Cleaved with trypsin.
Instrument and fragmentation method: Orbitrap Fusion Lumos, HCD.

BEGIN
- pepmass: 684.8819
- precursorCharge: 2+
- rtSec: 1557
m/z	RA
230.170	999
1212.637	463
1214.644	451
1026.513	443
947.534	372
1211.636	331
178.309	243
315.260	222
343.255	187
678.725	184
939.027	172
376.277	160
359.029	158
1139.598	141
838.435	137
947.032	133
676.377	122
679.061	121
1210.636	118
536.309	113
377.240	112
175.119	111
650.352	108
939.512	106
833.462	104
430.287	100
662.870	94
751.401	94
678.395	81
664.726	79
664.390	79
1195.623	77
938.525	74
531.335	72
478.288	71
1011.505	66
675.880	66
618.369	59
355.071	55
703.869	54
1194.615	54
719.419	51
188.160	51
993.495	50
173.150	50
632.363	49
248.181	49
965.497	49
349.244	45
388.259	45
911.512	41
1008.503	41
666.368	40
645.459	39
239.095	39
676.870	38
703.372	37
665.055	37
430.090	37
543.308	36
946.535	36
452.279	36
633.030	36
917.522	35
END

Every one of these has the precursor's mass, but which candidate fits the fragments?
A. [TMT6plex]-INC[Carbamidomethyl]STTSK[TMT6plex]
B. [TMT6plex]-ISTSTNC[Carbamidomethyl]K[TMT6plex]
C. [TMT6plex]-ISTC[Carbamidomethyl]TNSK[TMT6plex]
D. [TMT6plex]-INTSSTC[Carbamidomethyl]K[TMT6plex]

Selected: B, [TMT6plex]-ISTSTNC[Carbamidomethyl]K[TMT6plex]. b and y ions that find a matching peak: 4 for A, 13 for B, 8 for C and 6 for D.

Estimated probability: 99%
Identified fragments: 230.170: tag ion; 315.260: a1+; 343.255: b1+; 376.277: y1+; 430.287: b2+; 531.335: b3+; 536.309: y2+; 618.369: b4+; 650.352: y3+; 675.880: precursor-H2O++; 676.377: precursor-NH3++; 719.419: b5+; 751.401: y4+; 833.462: b6+; 838.435: y5+; 965.497: a7+; 993.495: b7+; 1008.503: y7-H2O+; 1026.513: y7+